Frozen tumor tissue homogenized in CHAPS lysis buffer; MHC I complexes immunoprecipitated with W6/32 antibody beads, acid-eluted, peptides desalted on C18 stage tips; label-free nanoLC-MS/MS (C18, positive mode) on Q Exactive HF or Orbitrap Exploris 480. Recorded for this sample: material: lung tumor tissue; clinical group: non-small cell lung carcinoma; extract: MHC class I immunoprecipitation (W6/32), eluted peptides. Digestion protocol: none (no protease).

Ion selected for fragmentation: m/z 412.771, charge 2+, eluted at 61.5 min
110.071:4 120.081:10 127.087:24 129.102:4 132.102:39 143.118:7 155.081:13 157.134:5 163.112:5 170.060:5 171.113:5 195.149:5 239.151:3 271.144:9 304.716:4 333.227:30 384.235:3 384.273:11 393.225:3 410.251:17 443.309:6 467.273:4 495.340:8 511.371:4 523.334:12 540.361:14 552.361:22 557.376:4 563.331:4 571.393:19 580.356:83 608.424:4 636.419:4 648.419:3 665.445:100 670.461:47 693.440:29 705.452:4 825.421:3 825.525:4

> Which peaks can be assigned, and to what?
a2 127.087
y1 132.102
int LG-CO 143.118
b2 155.081
int LG 171.113
b4-NH3 393.225
b4 410.251
a5 495.340
b5 523.334
a6 552.361
b6-NH3 563.331
y5 571.393
b6 580.356
int PVRLGI 636.419
a7 665.445
y6 670.461
b7 693.440

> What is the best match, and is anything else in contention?
GPVRLGIL [0.99]

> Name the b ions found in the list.
b2, b4, b5, b6 and b7.

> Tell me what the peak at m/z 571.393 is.
m/z 571.393 corresponds to y5, i.e. the last 5 residues (RLGIL), charge 1+.